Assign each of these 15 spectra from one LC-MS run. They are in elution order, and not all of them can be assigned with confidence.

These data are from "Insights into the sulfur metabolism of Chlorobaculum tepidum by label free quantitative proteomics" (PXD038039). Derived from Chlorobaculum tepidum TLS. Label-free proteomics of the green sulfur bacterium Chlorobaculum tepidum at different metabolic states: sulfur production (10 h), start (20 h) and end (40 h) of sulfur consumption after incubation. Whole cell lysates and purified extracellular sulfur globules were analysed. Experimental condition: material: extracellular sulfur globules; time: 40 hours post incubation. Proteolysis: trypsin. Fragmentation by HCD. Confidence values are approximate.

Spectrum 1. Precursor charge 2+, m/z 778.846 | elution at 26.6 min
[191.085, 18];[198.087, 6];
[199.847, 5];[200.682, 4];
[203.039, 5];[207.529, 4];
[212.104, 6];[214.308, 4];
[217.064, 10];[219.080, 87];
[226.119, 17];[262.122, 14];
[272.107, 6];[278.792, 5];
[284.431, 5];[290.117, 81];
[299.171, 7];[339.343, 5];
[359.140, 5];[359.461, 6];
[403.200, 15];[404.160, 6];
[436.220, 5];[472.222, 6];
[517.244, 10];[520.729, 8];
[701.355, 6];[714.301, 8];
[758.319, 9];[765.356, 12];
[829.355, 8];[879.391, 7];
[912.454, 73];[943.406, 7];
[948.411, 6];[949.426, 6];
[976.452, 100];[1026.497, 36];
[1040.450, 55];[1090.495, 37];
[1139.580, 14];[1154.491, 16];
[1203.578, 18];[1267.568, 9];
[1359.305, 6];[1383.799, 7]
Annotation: a2 = 191.085; int NP = 212.104; b2 = 219.080; b3-CH4SO = 226.119; a3 = 262.122; b3-H2O = 272.107; b3 = 290.117; int ALN = 299.171; b4 = 403.200; b5 = 517.244; y9++ = 520.729; y6 = 758.319; y7 = 829.355; y8 = 943.406; y9 = 1040.450; y10 = 1154.491; y11 = 1267.568
Likeliest peptide: M[Oxidation]AALNPNATMSM[Dioxidation]TR [low] / M[Oxidation]AALNPNATM[Dioxidation]SMTR [low]
Localization is not certain.
Taxon: Chlorobaculum tepidum | Neutral mass: 1555.677 Da

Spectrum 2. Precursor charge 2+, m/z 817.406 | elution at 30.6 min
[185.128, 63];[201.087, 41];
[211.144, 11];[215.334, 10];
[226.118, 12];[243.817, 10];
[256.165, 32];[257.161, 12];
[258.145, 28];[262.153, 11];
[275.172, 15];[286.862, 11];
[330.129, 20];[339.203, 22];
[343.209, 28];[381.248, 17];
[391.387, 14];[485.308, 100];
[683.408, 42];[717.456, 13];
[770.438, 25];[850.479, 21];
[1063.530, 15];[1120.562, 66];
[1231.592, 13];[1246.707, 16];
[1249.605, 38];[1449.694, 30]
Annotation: no assignments
Likeliest peptide: not identified
Neutral mass: 1632.797 Da

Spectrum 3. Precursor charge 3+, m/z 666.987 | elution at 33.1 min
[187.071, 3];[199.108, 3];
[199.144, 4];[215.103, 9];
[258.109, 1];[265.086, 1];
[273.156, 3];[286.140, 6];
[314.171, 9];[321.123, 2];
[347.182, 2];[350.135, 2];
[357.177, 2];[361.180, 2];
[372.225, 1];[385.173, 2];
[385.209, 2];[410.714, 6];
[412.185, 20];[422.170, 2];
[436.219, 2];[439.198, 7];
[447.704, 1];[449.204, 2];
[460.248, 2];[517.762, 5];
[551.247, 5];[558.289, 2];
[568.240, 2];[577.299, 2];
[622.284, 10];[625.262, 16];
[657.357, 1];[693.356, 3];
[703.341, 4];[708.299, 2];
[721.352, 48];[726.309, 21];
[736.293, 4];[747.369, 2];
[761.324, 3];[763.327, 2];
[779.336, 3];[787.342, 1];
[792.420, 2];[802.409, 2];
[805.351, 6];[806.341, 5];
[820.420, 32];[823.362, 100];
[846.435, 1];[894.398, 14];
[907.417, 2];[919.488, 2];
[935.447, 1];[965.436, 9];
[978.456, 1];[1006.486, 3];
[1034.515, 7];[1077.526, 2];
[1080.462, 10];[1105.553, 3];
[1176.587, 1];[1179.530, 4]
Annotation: int DA = 187.071; int PT = 199.108; int VV = 199.144; int VD = 215.103; int DAA = 258.109; int TM[Dioxidation] = 265.086; b3 = 273.156; int DAV = 286.140; int VVD = 314.171; y2-NH3 = 321.123; int YDA = 350.135; int VDAA = 357.177; b7++ = 361.180; int PTGE = 385.173; int DAVV = 385.209; b8++ = 410.714; y7++ = 412.185; y3-NH3 = 422.170; b4 = 436.219; y3 = 439.198; y8++ = 447.704; int YDAV = 449.204; b9++ = 460.248; b10++ = 517.762; b5 = 551.247; y4 = 568.240; b6 = 622.284; y5 = 625.262; a7 = 693.356; b7-H2O = 703.341; y6-H2O = 708.299; b7 = 721.352; y6 = 726.309; a8 = 792.420; b8-H2O = 802.409; y7-H2O = 805.351; y7-NH3 = 806.341; b8 = 820.420; y7 = 823.362; y8 = 894.398; b9 = 919.488; y9 = 965.436; b10 = 1034.515; y10 = 1080.462; b11 = 1105.553; b12 = 1176.587; y11 = 1179.530
Likeliest peptide: SGKYDAVVVDAAPTGETM[Dioxidation]R [high]
Matched intensity: 93% | Taxon: Chlorobaculum tepidum | Neutral mass: 1997.939 Da

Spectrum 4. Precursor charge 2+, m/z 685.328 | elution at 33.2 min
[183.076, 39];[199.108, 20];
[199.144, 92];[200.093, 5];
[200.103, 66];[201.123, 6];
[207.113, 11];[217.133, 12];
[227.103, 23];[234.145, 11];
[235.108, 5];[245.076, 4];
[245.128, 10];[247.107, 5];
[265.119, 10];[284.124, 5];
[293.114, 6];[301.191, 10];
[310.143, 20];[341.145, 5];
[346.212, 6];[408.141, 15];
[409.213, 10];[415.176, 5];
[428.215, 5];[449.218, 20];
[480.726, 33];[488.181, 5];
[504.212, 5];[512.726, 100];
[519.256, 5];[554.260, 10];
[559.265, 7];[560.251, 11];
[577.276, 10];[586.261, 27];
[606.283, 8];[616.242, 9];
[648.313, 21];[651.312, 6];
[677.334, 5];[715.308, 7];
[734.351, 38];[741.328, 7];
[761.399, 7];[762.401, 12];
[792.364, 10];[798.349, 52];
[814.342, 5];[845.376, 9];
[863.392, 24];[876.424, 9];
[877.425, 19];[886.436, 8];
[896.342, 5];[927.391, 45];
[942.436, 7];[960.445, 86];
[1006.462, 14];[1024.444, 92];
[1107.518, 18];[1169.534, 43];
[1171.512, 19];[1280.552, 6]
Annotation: b2 = 199.144; int PEG = 284.124; y2-NH3 = 293.114; y2 = 310.143; int PEGG = 341.145; b3 = 346.212; y3 = 409.213; y9-CH4SO++ = 480.726; int PEGGM[Oxidation] = 488.181; y9-NH3++ = 504.212; y9++ = 512.726; y4-H2O = 519.256; y10-CH4SO++ = 554.260; y10++ = 586.261; int PEGGM[Oxidation]Q = 616.242; y6-CH4SO = 677.334; y7-CH4SO = 734.351; y6 = 741.328; y7 = 798.349; y8-CH4SO = 863.392; y8 = 927.391; y9-CH4SO = 960.445; y9 = 1024.444; y10-CH4SO = 1107.518; y10 = 1171.512
Likeliest peptide: VVFPEGGM[Oxidation]QVM[Dioxidation]K [high]
Matched intensity: 59% | Taxon: Chlorobaculum tepidum | Neutral mass: 1368.641 Da

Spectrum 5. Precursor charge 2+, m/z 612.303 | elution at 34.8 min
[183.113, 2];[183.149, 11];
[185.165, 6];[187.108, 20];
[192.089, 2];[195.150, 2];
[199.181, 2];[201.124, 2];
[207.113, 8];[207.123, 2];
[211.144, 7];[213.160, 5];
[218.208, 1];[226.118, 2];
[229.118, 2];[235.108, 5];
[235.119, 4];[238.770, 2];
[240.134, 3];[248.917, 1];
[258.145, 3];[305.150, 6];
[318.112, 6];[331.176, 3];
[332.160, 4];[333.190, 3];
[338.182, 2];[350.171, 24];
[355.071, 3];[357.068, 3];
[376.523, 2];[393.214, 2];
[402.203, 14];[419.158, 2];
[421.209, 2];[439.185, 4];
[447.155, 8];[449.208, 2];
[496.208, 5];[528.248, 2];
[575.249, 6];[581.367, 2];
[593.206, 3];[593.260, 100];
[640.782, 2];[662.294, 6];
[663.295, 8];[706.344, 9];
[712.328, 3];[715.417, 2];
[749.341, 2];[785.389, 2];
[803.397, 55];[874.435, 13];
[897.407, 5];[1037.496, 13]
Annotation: int PL-CO = 183.149; b2 = 187.108; int YA-CO = 207.113; int PL = 211.144; int YA = 235.108; y2-H2O = 258.145; int PGM[Dioxidation] = 318.112; b3-H2O = 332.160; b3 = 350.171; a4 = 393.214; y7++ = 402.203; b4 = 421.209; y3 = 439.185; int PGM[Dioxidation]E = 447.155; y4 = 496.208; int PLPGM[Dioxidation] = 528.248; y5-H2O = 575.249; y5 = 593.260; y6 = 706.344; y7-H2O = 785.389; y7 = 803.397; y8 = 874.435; y9 = 1037.496
Likeliest peptide: SVYAPLPGM[Dioxidation]EK [high]
Matched intensity: 77% | Taxon: Chlorobaculum tepidum | Neutral mass: 1222.591 Da

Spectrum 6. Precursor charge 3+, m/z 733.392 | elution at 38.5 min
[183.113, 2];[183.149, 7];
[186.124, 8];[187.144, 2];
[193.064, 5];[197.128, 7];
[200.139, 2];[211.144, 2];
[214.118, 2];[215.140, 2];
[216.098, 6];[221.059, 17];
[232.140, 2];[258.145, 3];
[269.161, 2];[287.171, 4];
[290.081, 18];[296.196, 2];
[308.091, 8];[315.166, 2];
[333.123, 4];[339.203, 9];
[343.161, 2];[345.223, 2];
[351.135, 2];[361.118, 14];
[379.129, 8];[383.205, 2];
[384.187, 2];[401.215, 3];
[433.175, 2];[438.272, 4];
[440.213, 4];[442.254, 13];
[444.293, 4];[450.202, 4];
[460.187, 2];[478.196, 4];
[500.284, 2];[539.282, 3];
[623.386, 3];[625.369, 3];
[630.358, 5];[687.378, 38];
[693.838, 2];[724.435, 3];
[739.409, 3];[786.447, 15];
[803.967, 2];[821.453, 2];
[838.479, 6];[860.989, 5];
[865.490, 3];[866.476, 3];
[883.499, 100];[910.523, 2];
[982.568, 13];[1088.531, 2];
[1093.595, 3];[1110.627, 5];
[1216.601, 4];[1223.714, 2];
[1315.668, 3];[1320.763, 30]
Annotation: int PI-CO = 183.149; int GK = 186.124; a2 = 193.064; int VP = 197.128; int PI = 211.144; int VN = 214.118; int NT = 216.098; b2 = 221.059; y2 = 232.140; int SAV = 258.145; y5++ = 287.171; b3-H2O = 290.081; int VPV = 296.196; b3 = 308.091; int VNT = 315.166; int PIQ = 339.203; int VGGE = 343.161; y3 = 345.223; a4 = 351.135; b4-H2O = 361.118; b4 = 379.129; int NTGK = 401.215; int PIQV = 438.272; int PVGGE = 440.213; y9++ = 442.254; y4 = 444.293; a5 = 450.202; b5-H2O = 460.187; b5 = 478.196; int PVGGEV = 539.282; y6 = 630.358; y7 = 687.378; y8 = 786.447; y16++ = 803.967; y17++ = 860.989; y9-H2O = 865.490; y9-NH3 = 866.476; y9 = 883.499; y18++ = 910.523; y10 = 982.568; b11 = 1088.531; y11-NH3 = 1093.595; y11 = 1110.627; b12 = 1216.601; y12 = 1223.714; b13 = 1315.668; y13 = 1320.763
Likeliest peptide: GM[Dioxidation]SAVNTGKPIQVPVGGEVLGR [high]
Matched intensity: 91% | Taxon: Chlorobaculum tepidum | Neutral mass: 2197.154 Da

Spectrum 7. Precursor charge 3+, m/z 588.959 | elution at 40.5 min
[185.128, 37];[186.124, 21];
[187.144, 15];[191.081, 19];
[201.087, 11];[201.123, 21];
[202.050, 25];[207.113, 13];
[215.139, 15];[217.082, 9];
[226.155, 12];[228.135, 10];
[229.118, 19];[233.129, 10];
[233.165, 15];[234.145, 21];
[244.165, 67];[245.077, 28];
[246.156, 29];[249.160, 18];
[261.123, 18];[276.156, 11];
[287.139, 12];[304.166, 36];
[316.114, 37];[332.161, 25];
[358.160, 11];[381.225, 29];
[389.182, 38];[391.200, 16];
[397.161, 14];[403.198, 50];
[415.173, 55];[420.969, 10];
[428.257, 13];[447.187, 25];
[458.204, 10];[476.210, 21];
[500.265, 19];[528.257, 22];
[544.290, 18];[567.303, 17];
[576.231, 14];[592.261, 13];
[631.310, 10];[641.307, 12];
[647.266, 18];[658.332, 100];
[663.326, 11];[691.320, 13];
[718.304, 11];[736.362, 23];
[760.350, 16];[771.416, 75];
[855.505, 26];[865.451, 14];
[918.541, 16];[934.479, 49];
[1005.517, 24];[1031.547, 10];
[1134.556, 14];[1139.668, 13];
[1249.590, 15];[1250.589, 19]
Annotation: b2 = 185.128; y2-H2O = 226.155; y2 = 244.165; int DEA = 316.114; int LDE = 358.160; y3 = 381.225; int YIN = 391.200; b3 = 403.198; int NYH = 415.173; int W[Dioxidation]LD = 447.187; int INYH = 528.257; y4 = 544.290; int W[Dioxidation]LDE = 576.231; b5 = 631.310; y5-NH3 = 641.307; y5 = 658.332; b6 = 760.350; y6 = 771.416; y7 = 934.479; y8 = 1005.517; y9 = 1134.556; y10 = 1249.590; y10 M+1 = 1250.589
Likeliest peptide: AIW[Dioxidation]LDEAYINYHPK [high]
Matched intensity: 51% | Taxon: Chlorobaculum tepidum | Neutral mass: 1763.855 Da

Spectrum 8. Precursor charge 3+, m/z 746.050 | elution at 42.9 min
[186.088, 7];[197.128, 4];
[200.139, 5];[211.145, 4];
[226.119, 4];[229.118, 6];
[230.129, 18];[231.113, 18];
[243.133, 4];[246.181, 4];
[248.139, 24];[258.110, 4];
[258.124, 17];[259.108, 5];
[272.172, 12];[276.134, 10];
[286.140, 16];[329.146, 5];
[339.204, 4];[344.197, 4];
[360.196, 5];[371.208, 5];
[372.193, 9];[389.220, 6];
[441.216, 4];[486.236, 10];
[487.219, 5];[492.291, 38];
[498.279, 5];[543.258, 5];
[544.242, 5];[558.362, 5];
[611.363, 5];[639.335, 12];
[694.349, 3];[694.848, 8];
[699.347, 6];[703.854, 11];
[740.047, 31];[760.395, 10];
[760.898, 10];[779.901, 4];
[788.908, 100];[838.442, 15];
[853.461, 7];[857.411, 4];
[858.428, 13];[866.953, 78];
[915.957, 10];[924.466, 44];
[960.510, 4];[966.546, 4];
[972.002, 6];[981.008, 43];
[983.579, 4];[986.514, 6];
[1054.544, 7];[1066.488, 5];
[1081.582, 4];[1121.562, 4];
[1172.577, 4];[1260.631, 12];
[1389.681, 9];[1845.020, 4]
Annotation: no assignments
Likeliest peptide: unknown
Neutral mass: 2235.128 Da

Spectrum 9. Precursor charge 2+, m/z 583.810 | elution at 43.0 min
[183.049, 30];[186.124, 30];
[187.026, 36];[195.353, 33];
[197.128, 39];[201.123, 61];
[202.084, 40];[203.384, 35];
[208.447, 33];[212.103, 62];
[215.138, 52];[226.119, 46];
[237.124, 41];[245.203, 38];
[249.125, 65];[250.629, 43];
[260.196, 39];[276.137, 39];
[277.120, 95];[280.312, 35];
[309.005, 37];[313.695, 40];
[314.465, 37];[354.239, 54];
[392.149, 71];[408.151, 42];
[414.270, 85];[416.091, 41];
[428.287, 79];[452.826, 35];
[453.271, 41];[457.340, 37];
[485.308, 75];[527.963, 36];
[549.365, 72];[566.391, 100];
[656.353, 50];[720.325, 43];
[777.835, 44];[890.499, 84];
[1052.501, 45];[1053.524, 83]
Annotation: y2-H2O = 186.124; a2 = 249.125; b2 = 277.120; b3 = 392.149; y4 = 414.270; y8 = 890.499; y9 = 1053.524
Likeliest peptide: IM[Dioxidation]DIFTPIGK [low]
Neutral mass: 1165.605 Da

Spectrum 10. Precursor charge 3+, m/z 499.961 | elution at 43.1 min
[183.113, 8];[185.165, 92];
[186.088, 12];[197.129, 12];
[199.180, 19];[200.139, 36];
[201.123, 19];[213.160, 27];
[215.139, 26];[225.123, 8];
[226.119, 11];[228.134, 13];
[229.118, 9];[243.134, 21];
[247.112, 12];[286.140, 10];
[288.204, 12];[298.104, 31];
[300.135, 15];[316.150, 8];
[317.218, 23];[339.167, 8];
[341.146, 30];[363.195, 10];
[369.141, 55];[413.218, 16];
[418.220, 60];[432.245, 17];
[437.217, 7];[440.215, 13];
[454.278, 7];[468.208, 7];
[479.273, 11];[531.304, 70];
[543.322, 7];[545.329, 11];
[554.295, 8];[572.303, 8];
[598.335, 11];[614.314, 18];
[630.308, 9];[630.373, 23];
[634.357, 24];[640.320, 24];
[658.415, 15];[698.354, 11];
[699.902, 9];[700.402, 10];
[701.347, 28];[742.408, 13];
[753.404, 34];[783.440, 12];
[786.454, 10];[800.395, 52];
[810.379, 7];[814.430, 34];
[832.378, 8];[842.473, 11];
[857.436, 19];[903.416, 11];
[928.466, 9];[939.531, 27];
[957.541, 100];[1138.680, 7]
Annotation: a2 = 185.165; b2 = 213.160; int LDG = 286.140; y3 = 317.218; int PW[Oxidation]L = 413.218; y4 = 432.245; y8++ = 479.273; y9++ = 543.322; y5 = 545.329; y11-H2O++ = 634.357; y6 = 658.415; int PW[Oxidation]LLDG = 698.354; y12++ = 699.902; y12++ M+1 = 700.402; y7-H2O = 842.473; y8-H2O = 939.531; y8 = 957.541
Likeliest peptide: VLEAKPW[Oxidation]LLDGIK [moderate] / VLEAKP[Oxidation]WLLDGIK [very low]
Localization is not certain.
Neutral mass: 1496.861 Da

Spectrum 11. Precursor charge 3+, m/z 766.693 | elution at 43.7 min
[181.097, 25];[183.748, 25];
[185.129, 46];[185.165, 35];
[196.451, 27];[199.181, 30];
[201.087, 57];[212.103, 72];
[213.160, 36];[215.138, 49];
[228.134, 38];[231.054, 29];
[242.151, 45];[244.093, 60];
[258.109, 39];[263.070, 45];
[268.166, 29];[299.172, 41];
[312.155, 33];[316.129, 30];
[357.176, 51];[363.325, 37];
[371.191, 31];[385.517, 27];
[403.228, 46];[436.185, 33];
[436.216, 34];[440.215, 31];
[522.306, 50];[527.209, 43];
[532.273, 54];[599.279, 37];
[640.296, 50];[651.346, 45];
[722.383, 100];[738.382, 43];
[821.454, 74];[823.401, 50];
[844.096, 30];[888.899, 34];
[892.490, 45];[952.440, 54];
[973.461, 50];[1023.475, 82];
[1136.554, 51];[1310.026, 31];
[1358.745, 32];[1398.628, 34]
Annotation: b3 = 244.093; int GAE = 258.109; int LQD = 357.176; y4 = 403.228; b6-H2O = 527.209; y5 = 532.273; b7-H2O = 640.296; y7 = 823.401; y8 = 952.440; y9 = 1023.475; y10 = 1136.554; y12 = 1398.628
Likeliest peptide: DGAEATILQDM[Oxidation]IAEYQENAAK selected as M+1 [high]
Matched intensity: 30% | Taxon: Chlorobaculum tepidum | Neutral mass: 2297.057 Da (M+1 peak)

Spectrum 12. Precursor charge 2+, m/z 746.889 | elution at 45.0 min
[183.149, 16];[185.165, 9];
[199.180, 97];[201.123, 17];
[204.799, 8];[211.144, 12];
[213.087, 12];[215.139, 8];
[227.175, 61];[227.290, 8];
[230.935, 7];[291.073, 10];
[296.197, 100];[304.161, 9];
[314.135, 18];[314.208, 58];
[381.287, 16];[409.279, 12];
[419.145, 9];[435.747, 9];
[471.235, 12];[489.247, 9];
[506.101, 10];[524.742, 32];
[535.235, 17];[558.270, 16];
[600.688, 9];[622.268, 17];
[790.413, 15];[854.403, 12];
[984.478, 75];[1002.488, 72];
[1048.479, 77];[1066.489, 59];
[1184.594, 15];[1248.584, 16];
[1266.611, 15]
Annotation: int LP-CO = 183.149; a2 = 199.180; int LS = 201.123; int LP = 211.144; int PD = 213.087; int TL = 215.139; b2 = 227.175; b3-H2O = 296.197; int PDT = 314.135; b3 = 314.208; b4-H2O = 409.279; y9-H2O++ = 524.742; y4-H2O = 535.235; y5-H2O = 622.268; y7 = 854.403; y9-H2O = 1048.479; y9 = 1066.489; y11-H2O = 1248.584; y11 = 1266.611
Likeliest peptide: LLSLPDTLSWGM[Dioxidation]K [very low] / LLSLPDTLSW[Dioxidation]GMK [very low]
Localization is not certain.
Neutral mass: 1491.763 Da

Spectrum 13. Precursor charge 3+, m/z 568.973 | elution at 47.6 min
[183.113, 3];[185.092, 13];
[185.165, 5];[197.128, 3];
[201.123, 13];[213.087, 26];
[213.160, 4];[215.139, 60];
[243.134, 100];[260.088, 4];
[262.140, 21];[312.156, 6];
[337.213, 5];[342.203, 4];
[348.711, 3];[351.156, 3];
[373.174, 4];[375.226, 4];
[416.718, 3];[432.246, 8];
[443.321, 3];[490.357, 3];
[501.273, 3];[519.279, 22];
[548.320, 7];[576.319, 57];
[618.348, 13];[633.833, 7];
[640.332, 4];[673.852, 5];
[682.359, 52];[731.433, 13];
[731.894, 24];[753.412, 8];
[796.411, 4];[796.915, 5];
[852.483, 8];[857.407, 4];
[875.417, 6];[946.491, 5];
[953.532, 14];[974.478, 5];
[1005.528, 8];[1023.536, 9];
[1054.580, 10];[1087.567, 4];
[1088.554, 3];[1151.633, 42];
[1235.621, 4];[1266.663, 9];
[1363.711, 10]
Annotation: no assignments
Likeliest peptide: no reliable match
Neutral mass: 1703.897 Da

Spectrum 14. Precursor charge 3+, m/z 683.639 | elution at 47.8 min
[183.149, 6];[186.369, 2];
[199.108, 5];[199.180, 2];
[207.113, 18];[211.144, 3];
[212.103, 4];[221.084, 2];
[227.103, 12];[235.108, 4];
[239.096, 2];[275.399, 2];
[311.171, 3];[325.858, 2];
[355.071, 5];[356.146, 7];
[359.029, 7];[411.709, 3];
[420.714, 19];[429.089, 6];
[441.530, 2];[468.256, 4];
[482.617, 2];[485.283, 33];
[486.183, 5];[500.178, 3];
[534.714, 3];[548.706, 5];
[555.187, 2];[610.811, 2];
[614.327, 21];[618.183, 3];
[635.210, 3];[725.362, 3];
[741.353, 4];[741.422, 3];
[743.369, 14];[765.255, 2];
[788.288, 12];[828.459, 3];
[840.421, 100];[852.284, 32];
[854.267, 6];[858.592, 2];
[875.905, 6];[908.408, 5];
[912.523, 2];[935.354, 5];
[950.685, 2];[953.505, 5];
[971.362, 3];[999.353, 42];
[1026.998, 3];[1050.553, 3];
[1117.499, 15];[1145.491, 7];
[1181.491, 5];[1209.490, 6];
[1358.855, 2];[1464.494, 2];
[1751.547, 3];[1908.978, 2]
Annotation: int PL-CO = 183.149; int PE-CO = 199.108; a2 = 207.113; int PL = 211.144; int PN = 212.103; int PE = 227.103; b2 = 235.108; int PNV = 311.171; int PEE = 356.146; y7-H2O++ = 411.709; y7++ = 420.714; y4-NH3 = 468.256; y4 = 485.283; y5 = 614.327; y6-H2O = 725.362; y12++ = 741.353; y6 = 743.369; b7-CH4SO = 788.288; y7 = 840.421; b7 = 852.284; b8-CH4SO = 935.354; y8 = 953.505; a8 = 971.362; b8 = 999.353; y9 = 1050.553; b10-CH4SO = 1145.491; a10 = 1181.491; b10 = 1209.490
Likeliest peptide: SFGEM[Oxidation]FDFPLPEEPNVR with a sodium ion in place of a proton (+21.982 Da); the site is not settled [high]
Taxon: Chlorobaculum tepidum | Neutral mass: 2047.895 Da

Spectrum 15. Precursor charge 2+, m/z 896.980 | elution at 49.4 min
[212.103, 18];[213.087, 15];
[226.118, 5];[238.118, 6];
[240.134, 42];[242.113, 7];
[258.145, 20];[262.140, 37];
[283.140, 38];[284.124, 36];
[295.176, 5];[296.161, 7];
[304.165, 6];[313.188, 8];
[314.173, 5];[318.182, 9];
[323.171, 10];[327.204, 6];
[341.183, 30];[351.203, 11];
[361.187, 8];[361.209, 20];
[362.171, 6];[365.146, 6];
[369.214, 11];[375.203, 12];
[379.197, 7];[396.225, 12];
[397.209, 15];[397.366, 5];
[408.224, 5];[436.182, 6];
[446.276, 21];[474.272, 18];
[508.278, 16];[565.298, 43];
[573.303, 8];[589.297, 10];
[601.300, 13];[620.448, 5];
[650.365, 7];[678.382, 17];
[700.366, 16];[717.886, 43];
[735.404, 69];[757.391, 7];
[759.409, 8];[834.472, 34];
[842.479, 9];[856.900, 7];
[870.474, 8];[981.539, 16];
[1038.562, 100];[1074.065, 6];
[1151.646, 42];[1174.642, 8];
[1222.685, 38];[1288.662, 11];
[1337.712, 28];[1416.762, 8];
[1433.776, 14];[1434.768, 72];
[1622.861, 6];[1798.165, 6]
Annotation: int PN[Deamidated] = 213.087; b3-H2O = 240.134; b3 = 258.145; y2 = 262.140; int PN[Deamidated]A = 284.124; int GFV = 304.165; int IGF = 318.182; int VGLG = 327.204; b4-H2O = 341.183; int GFVG = 361.187; y3 = 361.209; int FVD = 362.171; int GLGF = 375.203; int PN[Deamidated]AI = 397.209; y4 = 508.278; y5 = 565.298; int PN[Deamidated]AIGF = 601.300; y6 = 678.382; y14++ = 717.886; y7 = 735.404; y15-H2O++ = 759.409; y8 = 834.472; y9 = 981.539; y10 = 1038.562; y11 = 1151.646; y12 = 1222.685; y13 = 1337.712; y14-H2O = 1416.762; y14 = 1434.768
Likeliest peptide: VASTPN[Deamidated]AIGFVGLGFVDK [very high]
Matched intensity: 70% | Taxon: Chlorobaculum tepidum | Neutral mass: 1791.945 Da